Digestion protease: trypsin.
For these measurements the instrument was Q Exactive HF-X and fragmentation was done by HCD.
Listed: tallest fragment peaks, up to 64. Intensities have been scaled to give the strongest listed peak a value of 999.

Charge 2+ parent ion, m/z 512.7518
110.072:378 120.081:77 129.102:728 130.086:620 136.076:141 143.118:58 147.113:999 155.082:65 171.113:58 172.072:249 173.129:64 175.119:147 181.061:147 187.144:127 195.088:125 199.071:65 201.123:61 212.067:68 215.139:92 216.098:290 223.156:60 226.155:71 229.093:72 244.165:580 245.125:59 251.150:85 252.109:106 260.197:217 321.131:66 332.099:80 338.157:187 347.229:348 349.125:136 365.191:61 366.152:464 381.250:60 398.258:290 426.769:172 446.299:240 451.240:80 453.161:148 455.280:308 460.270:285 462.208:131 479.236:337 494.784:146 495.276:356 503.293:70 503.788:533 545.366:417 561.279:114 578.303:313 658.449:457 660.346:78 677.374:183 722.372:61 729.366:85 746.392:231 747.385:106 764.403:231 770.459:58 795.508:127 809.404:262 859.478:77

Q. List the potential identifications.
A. SQSSYDIPK, 0.95

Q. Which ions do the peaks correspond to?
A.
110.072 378 none
120.081 77 none
129.102 728 y_1-H2O
130.086 620 y_1-NH3
136.076 141 Y immonium
143.118 58 none
147.113 999 y_1
155.082 65 none
171.113 58 none
172.072 249 none
173.129 64 none
175.119 147 none
181.061 147 none
187.144 127 none
195.088 125 none
199.071 65 b_2-NH3
201.123 61 none
212.067 68 none
215.139 92 none
216.098 290 b_2
223.156 60 none
226.155 71 y_2-H2O
229.093 72 none
244.165 580 y_2
245.125 59 none
251.150 85 none
252.109 106 none
260.197 217 none
321.131 66 none
332.099 80 none
338.157 187 none
347.229 348 none
349.125 136 none
365.191 61 none
366.152 464 none
381.250 60 none
398.258 290 none
426.769 172 none
446.299 240 none
451.240 80 none
453.161 148 SSYD internal
455.280 308 none
460.270 285 none
462.208 131 none
479.236 337 none
494.784 146 none
495.276 356 none
503.293 70 none
503.788 533 none
545.366 417 none
561.279 114 none
578.303 313 none
658.449 457 none
660.346 78 none
677.374 183 none
722.372 61 y_6
729.366 85 none
746.392 231 none
747.385 106 none
764.403 231 none
770.459 58 none
795.508 127 none
809.404 262 y_7
859.478 77 none
Looks chimeric with: NGGHIVVSIK, charge 2, m/z 512.30; its peaks: b_2 172.07, b_3 229.09, y_2 260.20, y_3 347.23, b_4 366.15, y_4 446.30, b_5 479.24, y_5 545.37, b_6 578.30, y_6 658.45, b_7 677.37, b_8 764.40, y_7 795.51